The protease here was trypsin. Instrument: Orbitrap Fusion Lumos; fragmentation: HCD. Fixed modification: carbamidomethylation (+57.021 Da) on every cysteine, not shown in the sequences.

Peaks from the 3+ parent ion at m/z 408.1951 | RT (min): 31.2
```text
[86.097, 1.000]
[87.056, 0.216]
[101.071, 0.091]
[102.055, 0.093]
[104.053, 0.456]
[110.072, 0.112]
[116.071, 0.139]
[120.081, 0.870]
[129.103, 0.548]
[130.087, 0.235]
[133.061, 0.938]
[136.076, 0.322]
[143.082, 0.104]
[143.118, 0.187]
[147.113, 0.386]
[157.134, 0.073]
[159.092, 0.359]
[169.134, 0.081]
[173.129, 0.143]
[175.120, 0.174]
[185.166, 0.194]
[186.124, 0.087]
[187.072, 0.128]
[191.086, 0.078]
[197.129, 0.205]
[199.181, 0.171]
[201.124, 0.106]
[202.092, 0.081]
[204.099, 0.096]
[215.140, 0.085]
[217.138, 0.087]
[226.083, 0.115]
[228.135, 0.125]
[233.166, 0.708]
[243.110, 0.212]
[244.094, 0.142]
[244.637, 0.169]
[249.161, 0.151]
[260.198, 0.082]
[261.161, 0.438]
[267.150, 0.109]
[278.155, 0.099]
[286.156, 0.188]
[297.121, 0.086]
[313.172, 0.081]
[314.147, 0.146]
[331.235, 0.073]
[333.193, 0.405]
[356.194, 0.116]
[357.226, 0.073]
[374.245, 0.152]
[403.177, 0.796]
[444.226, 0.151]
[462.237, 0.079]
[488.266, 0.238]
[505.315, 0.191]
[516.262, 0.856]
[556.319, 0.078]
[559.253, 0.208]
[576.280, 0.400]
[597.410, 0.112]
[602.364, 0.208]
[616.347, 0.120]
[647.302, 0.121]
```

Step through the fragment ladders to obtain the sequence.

Neutral mass 1221.563 Da (precursor m/z 408.1951, 3+).

y ladder, read from the C-terminal end, beginning with water plus a proton (19.018):
y1 147.113: +128.095 = K
y2 333.193: +186.080 = W
y3 462.237: +129.044 = E
y4 576.280: +114.043 = N
Intact peptide (MH+) less the final y ion: 646.29 = a gap, not read here

b series from the N-terminal end, starting value H+ (1.007):
b(n) 403.177: +402.170 = a gap, not read here
b(n) 516.262: +113.085 = L/I
b(n) 647.302: +131.040 = M

Combined: [402.170 Da]LMNEWK. These steps give only the mass of each gap. L is written for L/I.

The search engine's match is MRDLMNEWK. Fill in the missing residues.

MRD weighs 402.169, for the gap of 402.170.
Whole peptide: calculated 1221.563 Da, measured 1221.563.

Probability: 99%
Assignments:
- imm L/I, 86.10
- imm N, 87.06
- imm E, 102.06
- imm M, 104.05
- y1-H2O, 129.10
- y1-NH3, 130.09
- y1, 147.11
- imm W, 159.09
- b3^2, 202.09
- y2, 333.19
- b3, 403.18
- y3-H2O, 444.23
- y3, 462.24
- a4, 488.27
- b4, 516.26
- y4-NH3, 559.25
- y4, 576.28
- b5, 647.30